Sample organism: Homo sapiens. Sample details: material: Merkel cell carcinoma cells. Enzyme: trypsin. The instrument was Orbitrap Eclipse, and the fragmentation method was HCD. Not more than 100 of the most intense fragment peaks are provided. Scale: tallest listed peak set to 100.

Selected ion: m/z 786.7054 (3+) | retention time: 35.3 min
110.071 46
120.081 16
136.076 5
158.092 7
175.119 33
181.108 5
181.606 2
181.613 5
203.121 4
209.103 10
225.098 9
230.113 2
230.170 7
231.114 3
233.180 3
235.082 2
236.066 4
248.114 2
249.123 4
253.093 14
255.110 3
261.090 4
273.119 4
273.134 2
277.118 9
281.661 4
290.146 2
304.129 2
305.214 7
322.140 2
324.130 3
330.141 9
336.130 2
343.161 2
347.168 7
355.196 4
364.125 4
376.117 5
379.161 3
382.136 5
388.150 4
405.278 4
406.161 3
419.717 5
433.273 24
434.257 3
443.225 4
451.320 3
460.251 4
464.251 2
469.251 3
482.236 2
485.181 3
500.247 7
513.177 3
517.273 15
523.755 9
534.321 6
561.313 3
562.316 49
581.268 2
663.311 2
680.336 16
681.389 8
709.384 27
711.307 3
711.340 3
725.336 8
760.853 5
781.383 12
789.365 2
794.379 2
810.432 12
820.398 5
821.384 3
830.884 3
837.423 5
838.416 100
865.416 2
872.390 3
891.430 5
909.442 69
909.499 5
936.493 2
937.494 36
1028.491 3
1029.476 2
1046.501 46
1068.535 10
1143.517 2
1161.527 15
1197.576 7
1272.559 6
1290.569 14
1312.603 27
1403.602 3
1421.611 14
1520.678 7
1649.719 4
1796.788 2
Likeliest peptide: [TMTpro]-QEFEVMEDHAGTYGLGDR
Match probability: 99%
Modifications: a TMTpro tag on the N-terminus
Formula: C95[13C]7H153N25[15N]2O35S
Error: +1.1 ppm
Intensity explained: 78%
Bonds covered: 16 of 17
Precursor neutral mass: 2357.094 Da
Residues whose order the peaks leave open: E4-V5
Peak identities: {"110.071": "H immonium", "120.081": "F immonium", "136.076": "Y immonium", "158.092": "y1-NH3+", "175.119": "y1+", "181.108": "internal HA-CO", "203.121": "internal VM-CO", "209.103": "internal HA", "225.098": "internal DH-CO", "230.113": "internal AGT", "231.114": "internal VM", "249.123": "internal EF-CO", "253.093": "internal DH", "261.090": "internal ME", "273.119": "y2-NH3+", "277.118": "internal EF", "290.146": "y2+", "304.129": "internal GTY-H2O", "305.214": "cleaved tag", "322.140": "internal GTY", "324.130": "internal DHA", "330.141": "y3-NH3+", "343.161": "internal GLGD", "347.168": "y3+", "364.125": "internal EDH-H2O", "376.117": "internal MED", "379.161": "internal GTYG", "382.136": "internal EDH", "388.150": "internal EFE-H2O", "405.278": "a1+", "406.161": "internal EFE", "433.273": "b1+", "443.225": "y4-NH3+", "460.251": "y4+", "500.247": "y5-NH3+", "513.177": "internal MEDH", "517.273": "y5+", "523.755": "y10++", "534.321": "a2+", "562.316": "b2+", "581.268": "y11++", "663.311": "y6-NH3+", "680.336": "y6+", "681.389": "a3+", "709.384": "b3+", "711.307": "y13++", "725.336": "b9++", "760.853": "b10++", "781.383": "y7+", "789.365": "b11++", "820.398": "y8-H2O+", "830.884": "b12-H2O++", "891.430": "y9-H2O+", "909.442": "y9+", "909.499": "a5+", "937.494": "b5+", "1028.491": "y10-H2O+", "1029.476": "y10-NH3+", "1046.501": "y10+", "1068.535": "b6+", "1143.517": "y11-H2O+", "1161.527": "y11+", "1197.576": "b7+", "1272.559": "y12-H2O+", "1290.569": "y12+", "1312.603": "b8+", "1403.602": "y13-H2O+", "1421.611": "y13+", "1649.719": "y15+", "1796.788": "y16+"}